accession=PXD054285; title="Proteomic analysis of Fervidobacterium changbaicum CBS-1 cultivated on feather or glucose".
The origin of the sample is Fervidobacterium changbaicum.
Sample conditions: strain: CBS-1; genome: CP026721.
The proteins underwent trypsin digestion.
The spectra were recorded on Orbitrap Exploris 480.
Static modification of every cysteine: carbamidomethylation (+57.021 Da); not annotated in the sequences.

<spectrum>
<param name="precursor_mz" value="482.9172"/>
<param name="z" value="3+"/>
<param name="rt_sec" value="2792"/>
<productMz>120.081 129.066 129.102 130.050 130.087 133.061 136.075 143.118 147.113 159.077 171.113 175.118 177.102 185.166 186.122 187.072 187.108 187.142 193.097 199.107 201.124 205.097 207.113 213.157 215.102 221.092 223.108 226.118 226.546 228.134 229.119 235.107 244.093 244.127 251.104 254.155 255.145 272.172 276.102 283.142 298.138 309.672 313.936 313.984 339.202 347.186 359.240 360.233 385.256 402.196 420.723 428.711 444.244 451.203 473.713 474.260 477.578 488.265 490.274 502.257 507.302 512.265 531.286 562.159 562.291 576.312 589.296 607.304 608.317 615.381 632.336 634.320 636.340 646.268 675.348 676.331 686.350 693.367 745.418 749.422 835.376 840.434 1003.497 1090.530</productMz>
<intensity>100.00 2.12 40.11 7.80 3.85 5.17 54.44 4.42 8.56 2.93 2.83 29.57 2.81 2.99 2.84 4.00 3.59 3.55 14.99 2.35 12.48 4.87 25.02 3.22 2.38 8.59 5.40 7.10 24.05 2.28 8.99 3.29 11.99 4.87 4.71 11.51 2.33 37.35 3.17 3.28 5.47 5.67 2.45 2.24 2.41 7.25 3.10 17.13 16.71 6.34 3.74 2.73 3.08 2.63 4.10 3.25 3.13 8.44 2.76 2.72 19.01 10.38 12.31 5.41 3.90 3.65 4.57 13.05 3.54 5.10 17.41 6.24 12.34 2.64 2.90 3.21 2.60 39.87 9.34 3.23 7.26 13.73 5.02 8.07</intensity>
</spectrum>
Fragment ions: y1 = 175.118, y3 = 360.233, y4 = 507.302, y4^2+ = 254.155, y5 = 636.340, y6 = 693.367, y6^2+ = 347.186, y7 = 840.434, y7^2+ = 420.723, y8 = 1003.497, y8^2+ = 502.257, y9 = 1090.530, b2 = 244.127, b4 = 444.244, b5 = 607.304, y4-NH3 = 490.274, y5-H2O^2+ = 309.672, b2-H2O = 226.118, b3-H2O = 339.202, b5-H2O = 589.296, int. GE-CO = 159.077, int. FG-CO = 177.102, int. GK = 186.122, int. GE = 187.072, int. LS = 201.124, int. FG = 205.097, int. SY-CO = 223.108, int. DL = 229.119, int. SY = 251.104, Imm-F = 120.081, Imm-Y = 136.075
Proposed peptides:
#1 KDLSYFGEFGKR 99%
Mods: none
Chemical formula: C67H99N17O19
Monoisotopic mass: 1445.7303 Da
Precursor error: -0.4 ppm
Explained intensity: 52%
Bonds covered: 9 of 11
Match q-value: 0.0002
Organism: Fervidobacterium changbaicum
Measured neutral mass: 1445.730 Da
Residues whose order the peaks leave open: K1-D2, G10-K11